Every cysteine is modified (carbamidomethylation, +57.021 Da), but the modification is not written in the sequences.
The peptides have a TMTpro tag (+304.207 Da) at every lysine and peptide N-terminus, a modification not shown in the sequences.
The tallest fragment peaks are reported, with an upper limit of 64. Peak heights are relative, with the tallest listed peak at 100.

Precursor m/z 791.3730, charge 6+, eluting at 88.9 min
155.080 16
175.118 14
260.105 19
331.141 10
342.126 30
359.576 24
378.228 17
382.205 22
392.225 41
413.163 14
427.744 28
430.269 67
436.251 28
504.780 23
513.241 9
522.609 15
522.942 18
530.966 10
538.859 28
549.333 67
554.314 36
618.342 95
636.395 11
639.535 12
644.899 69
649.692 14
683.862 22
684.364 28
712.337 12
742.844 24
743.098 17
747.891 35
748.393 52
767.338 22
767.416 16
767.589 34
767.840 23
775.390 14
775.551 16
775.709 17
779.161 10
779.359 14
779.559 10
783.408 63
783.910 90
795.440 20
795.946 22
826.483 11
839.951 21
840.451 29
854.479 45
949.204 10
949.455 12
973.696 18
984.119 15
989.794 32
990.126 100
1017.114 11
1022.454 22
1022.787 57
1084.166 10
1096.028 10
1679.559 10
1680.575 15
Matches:
#1 MLPHAPGVQMQAIPEDAVHEDS[Phospho]GDEDGEDPDKRISIR - 90%
Mods: phosphorylation on S22 | Molecular formula: C185[13C]14H319N52[15N]4O71PS2 | Monoisotopic mass: 4742.2603 Da | Error: -13.9 ppm | Intensity explained: 68% | Backbone bonds with an ion: 15 of 36 | Order not fixed by the main ion series: P3-H4, P6-G7, P14-D26, G27-D29, P30-D31, K32-I36
Peak labels:
int PG: 155.080
y1: 175.118
int QM: 260.105
int MQA: 331.141
int PED: 342.126
y6^3+: 359.576
int PGVQ: 382.205
b4^2+: 392.225
int PEDA: 413.163
b5^2+: 427.744
y8^3+: 430.269
b1: 436.251
b7^2+: 504.780
int PGVQM: 513.241
y6^2+: 538.859
b2: 549.333
b8^2+: 554.314
b9^2+: 618.342
y8^2+: 644.899
b10^2+: 683.862
b10^2+ isotope: 684.364
b11^2+: 747.891
b11^2+ isotope: 748.393
b12^2+: 783.408
b12^2+ isotope: 783.910
y11^2+: 795.440
y11^2+ isotope: 795.946
a5: 826.483
b13^2+: 839.951
b13^2+ isotope: 840.451
b5: 854.479
precursor^5+: 949.455
y24^3+: 1022.454
y24^3+ isotope: 1022.787

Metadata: The study's record names Homo sapiens and Bos taurus. Sample details: strain: Expi293; material: cell line tryptic peptides; treatment: pooled quench conditions; extract: phosphopeptide enriched (Zr IMAC); pooled channels: Tris, hydroxylamine, methylamine quench. Digestion was done with trypsin. Instrument and fragmentation method: Orbitrap Ascend, HCD.